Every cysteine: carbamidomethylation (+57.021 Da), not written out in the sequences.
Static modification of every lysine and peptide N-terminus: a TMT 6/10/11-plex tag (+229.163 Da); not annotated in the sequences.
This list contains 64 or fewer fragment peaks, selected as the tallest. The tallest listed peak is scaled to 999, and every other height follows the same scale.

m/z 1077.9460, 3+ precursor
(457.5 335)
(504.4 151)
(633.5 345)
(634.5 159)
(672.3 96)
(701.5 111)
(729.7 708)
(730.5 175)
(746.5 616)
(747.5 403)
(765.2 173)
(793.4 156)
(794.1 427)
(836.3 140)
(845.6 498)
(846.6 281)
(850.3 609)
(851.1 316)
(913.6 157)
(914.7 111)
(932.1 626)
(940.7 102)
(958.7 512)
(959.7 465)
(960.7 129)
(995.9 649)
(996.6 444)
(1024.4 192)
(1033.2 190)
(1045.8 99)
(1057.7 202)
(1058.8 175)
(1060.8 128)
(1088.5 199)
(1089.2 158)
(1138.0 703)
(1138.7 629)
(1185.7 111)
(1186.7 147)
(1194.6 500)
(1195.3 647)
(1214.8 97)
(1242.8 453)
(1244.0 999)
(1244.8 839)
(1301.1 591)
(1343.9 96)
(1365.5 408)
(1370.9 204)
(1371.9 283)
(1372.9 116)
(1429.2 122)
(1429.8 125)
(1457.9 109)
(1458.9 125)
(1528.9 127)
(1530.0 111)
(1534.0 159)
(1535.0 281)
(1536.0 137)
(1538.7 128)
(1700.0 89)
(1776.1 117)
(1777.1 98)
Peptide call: NKPDSTIQDAGLYQGQVLVIEQK [high]
Matched intensity: 54% | Backbone bonds with an ion: 17 of 22 | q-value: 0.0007 | Source protein: Ubiquitin carboxyl-terminal hydrolase 15 (USP15, Q9Y4E8) | Location: 192-214 | Protein's organism: Homo sapiens | Observed mass: 3230.816 Da | Residues whose order the peaks leave open: N1-K2, P3-D4, S5-I7, Q8-D9
Identified fragments:
ion	m/z
y2	504.4
y3	633.5
y4	746.5
y5	845.6
y6	958.7
y7	1057.7
y8	1185.7
y9	1242.8
y10	1370.9
y11	1534.0
b2	701.5
b4	913.6
b4++	457.5
b7	1214.8
b9	1457.9
b9++	729.7
b10	1528.9
b10++	765.2
b11++	793.4
b12++	850.3
b14++	995.9
b15++	1024.4
b16++	1088.5
b17++	1138.0
b18++	1194.6
b19++	1244.0
b22++	1429.2
y6-H2O	940.7
a7	1186.7
a9	1429.8
y3 iso1	634.5
y5 iso1	846.6
b4 iso1	914.7
b10 iso1	1530.0

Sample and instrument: Source species: Homo sapiens. The protease here was trypsin. Run on Orbitrap Fusion Lumos, fragmented with CID. Fragment tolerance: 0.5 m/z.